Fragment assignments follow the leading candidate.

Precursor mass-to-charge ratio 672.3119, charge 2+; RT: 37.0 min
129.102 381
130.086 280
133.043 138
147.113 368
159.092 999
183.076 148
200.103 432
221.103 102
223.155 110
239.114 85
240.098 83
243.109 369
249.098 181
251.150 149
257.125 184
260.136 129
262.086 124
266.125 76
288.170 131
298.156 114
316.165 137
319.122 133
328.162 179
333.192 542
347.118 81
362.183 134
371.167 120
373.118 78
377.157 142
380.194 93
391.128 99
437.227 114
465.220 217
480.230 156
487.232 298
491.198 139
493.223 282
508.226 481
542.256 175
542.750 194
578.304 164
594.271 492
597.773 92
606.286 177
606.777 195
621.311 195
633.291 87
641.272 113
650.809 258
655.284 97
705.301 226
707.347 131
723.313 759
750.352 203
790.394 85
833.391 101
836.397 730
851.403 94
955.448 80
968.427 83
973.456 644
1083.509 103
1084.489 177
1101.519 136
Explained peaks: [(147.11, "y(1) +K"), (333.19, "y(2) +W"), (493.22, "y(3) +C[+57.0215]"), (594.27, "y(4) +T"), (723.31, "y(5) +E"), (836.40, "y(6) +I"), (973.46, "y(7) +H"), (487.23, "y(7)++"), (1101.52, "y(8) +Q"), (243.11, "b(2) +[+43.0058]-AQ"), (371.17, "b(3) +Q"), (508.23, "b(4) +H"), (621.31, "b(5) +I"), (750.35, "b(6) +E"), (851.40, "b(7) +T"), (129.10, "y(1)-H2O"), (130.09, "y(1)-NH3"), (316.17, "y(2)-NH3"), (705.30, "y(5)-H2O"), (955.45, "y(7)-H2O"), (1083.51, "y(8)-H2O"), (1084.49, "y(8)-NH3"), (542.26, "y(8)-H2O++"), (542.75, "y(8)-NH3++"), (606.29, "y(9)-H2O++"), (606.78, "y(9)-NH3++"), (491.20, "b(4)-NH3"), (833.39, "b(7)-H2O"), (480.23, "a(4)"), (223.16, "int(HI-CO)"), (251.15, "int(HI)"), (257.13, "int(QQ)"), (262.09, "int(TC[+57.0215])"), (266.13, "int(QH)"), (319.12, "int(C[+57.0215]W-CO)"), (347.12, "int(C[+57.0215]W)"), (362.18, "int(HIE-H2O)"), (373.12, "int(ETC[+57.0215]-H2O)"), (380.19, "int(HIE)"), (391.13, "int(ETC[+57.0215])"), (133.04, "imm C(cam)"), (159.09, "imm W")]
Candidates: {"[+43.0058]-AQQHIETC[+57.0215]WK": "99%"}
Modifications: carbamylation on the N-terminus and carbamidomethylation on C8; Chemical formula: C57H86N18O18S; Theoretical neutral mass: 1342.6088 Da; Mass error: +0.3 ppm; Explained intensity: 77%; From protein: Formin-binding protein 1 (FNBP1, Q96RU3); Protein's organism: Homo sapiens; Precursor neutral mass: 1342.609 Da; Residues the ladder does not order: A1-Q2

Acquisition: The sample was taken from Homo sapiens. The proteins had been digested by trypsin. Frag. method: HCD.